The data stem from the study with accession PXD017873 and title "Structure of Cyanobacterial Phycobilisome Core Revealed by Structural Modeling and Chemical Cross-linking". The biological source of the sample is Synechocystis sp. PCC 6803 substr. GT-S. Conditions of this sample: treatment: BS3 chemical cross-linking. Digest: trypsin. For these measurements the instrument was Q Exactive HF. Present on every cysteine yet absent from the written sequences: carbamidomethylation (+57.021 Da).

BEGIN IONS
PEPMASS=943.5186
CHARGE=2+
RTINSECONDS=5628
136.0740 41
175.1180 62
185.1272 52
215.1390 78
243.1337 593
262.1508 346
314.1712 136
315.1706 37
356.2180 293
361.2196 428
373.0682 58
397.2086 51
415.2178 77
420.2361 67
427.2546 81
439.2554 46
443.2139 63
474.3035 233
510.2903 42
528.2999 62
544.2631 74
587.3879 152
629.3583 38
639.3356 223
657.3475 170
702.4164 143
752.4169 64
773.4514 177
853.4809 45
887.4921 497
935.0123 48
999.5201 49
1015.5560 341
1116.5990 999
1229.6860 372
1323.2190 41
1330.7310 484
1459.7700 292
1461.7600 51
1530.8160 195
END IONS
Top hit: LEIAETLTQNADLIVSR
Confidence: firm, 99%
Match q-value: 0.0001
Source protein: Phycobiliprotein ApcE (apcE, Q55544)
Residues: 54-70
Species: Synechocystis sp.
Measured neutral mass: 1885.023 Da
Order not shown by the fragments: L1-E2
Ions assigned: 175.1180: y1; 185.1272: internal-IA; 215.1390: a2; 243.1337: b2; 262.1508: y2; 314.1712: internal-EIA; 356.2180: b3; 361.2196: y3; 415.2178: internal-IAET; 427.2546: b4; 443.2139: internal-EIAE; 474.3035: y4; 587.3879: y5; 639.3356: b6-H2O; 657.3475: b6; 702.4164: y6; 752.4169: b7-H2O; 773.4514: y7; 887.4921: y8; 1015.5560: y9; 1116.5990: y10; 1229.6860: y11; 1330.7310: y12; 1459.7700: y13; 1530.8160: y14